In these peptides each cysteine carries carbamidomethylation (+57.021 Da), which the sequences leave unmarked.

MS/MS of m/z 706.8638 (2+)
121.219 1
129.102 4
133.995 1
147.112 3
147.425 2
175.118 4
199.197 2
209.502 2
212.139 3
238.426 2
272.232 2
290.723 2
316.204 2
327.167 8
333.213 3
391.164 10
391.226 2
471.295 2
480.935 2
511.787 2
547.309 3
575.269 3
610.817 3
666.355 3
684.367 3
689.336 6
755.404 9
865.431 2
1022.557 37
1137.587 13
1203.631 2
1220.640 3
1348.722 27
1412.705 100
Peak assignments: {"y1 +K": 147.11, "y3 +SV": 333.21, "y5 +VD": 547.31, "y6 +H": 684.37, "y7 +A": 755.40, "y10 +PAV": 1022.56, "y10^2+": 511.79, "y11 +D": 1137.59, "b3 +KM(ox)D": 391.16, "y1-H2O": 129.10, "y6-H2O": 666.36, "b2-CH4SO": 212.14, "b3-CH4SO": 327.17, "b11-H2O^2+": 575.27}
Match: KM(ox)DPAVAHVDSVK, probability 0.99
Modified residues: oxidation on M2
Calculated mass: 1411.7130 Da
Error: +0.1 ppm
Explained intensity: 38%
Bonds covered: 7 of 12
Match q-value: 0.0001
From protein: Protein 4.1 homolog isoform X1 (LOC113494423, A0A7E5VJS5)
Organism: Trichoplusia ni
Measured neutral mass: 1411.713 Da
Order not fixed by the main ion series: K1-M2, P4-V6, V9-D10, S11-V12

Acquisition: Species listed for the study: Spodoptera frugiperda and Trichoplusia ni. Protease used: trypsin. These are deconvoluted peaks, so an ion of higher charge, the precursor included, can appear at its 1+ m/z.